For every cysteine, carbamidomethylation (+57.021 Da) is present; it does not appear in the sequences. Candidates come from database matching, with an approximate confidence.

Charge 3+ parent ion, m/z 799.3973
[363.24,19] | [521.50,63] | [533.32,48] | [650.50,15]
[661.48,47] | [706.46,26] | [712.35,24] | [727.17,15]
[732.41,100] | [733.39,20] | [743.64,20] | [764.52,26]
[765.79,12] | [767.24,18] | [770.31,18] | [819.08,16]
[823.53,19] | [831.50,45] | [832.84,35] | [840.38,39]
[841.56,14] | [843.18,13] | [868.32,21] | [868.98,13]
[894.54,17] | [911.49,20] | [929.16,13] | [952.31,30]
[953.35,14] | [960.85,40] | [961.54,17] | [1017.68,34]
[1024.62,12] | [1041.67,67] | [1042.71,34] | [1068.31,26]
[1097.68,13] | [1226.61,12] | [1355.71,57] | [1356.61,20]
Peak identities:
m/z 363.24: y3+
m/z 533.32: y5+
m/z 661.48: y6+
m/z 732.41: y7+
m/z 831.50: y8+
m/z 1041.67: y10+
m/z 521.50: y10++
m/z 650.50: y12++
m/z 743.64: y14++
m/z 843.18: y16++
m/z 712.35: b7+
m/z 840.38: b8+
m/z 911.49: b9+
m/z 1226.61: b12+
m/z 1355.71: b13+
m/z 727.17: b14++
m/z 832.84: b16++
m/z 868.32: b17++
m/z 960.85: b19++
m/z 1017.68: b20++
m/z 1068.31: b21++
m/z 1024.62: y10-NH3+
m/z 733.39: y7+ 13C
m/z 841.56: b8+ 13C
m/z 1042.71: y10+ 13C
m/z 1356.61: b13+ 13C
Candidate: GPSNQDLQAGEEEPLVAQGLTSR
Estimated probability: 99%
Modified residues: none
Molecular formula: C99H162N30O39
Calculated mass: 2395.1615 Da
Share of listed intensity explained: 77%
Neutral mass: 2395.170 Da

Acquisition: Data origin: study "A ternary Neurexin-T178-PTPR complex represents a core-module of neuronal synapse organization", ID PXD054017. Species listed for the study: Mus musculus and Rattus norvegicus. The sample: material: brain membrane fraction; treatment: affinity purification with anti-CAC1E; method: Orbitrap Elite, CID top10. Proteins were proteolysed with trypsin. Fragmentation technique: CID. Fragment tolerance: 0.5 m/z.